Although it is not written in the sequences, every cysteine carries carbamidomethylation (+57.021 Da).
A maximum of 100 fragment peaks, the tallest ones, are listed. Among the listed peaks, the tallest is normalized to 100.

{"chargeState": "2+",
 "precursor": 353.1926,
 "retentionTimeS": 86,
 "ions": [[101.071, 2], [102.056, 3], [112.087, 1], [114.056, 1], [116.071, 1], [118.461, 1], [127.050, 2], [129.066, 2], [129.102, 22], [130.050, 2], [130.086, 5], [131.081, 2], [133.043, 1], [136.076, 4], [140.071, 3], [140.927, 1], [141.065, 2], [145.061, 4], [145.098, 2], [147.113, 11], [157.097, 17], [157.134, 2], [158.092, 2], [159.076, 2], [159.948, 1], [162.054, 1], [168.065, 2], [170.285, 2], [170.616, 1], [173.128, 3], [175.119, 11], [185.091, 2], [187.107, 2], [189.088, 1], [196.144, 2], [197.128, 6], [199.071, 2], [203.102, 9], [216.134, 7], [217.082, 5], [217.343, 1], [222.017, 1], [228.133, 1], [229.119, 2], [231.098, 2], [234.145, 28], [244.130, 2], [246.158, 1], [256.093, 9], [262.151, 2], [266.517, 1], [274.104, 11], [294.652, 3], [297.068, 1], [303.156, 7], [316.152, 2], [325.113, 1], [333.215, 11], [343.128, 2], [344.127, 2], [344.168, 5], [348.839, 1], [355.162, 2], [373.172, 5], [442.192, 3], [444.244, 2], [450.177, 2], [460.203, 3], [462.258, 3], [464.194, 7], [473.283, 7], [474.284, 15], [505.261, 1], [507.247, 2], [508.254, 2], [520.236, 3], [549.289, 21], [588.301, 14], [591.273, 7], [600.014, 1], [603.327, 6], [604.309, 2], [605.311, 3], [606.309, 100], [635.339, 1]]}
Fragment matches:
102.056,imm(E)
127.050,internal GS-18
129.102,a2
130.086,y1-17
145.061,internal GS
147.113,y1
157.097,b2
187.107,internal VS
189.088,internal SE-28
199.071,internal SE-18
216.134,a3
217.082,internal SE
229.119,internal EV
234.145,y2
244.130,b3
256.093,internal GSE-18
274.104,internal GSE
294.652,y6-18^2+
316.152,internal SEV
333.215,y3
355.162,b4-18
373.172,b4
444.244,y4-18
462.258,y4
549.289,y5
588.301,y6-18
606.309,y6
Leading candidate: VGSEVSK (confidence 0.99)
Mods: none; Explained intensity: 64%; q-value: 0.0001

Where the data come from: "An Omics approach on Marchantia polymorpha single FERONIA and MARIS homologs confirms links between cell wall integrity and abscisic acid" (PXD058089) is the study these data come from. organism=Marchantia polymorpha. Recorded for this sample: run type: fraction series; material: thallus with rhizoids; pooled conditions: Tak-1, Tak-2, Mpfer-1, Mpmri-1; extract: strong cation exchange fractionation; fraction: SCX fraction 5. Digest: trypsin. The instrument in this experiment was Q Exactive Plus; ions were fragmented by HCD.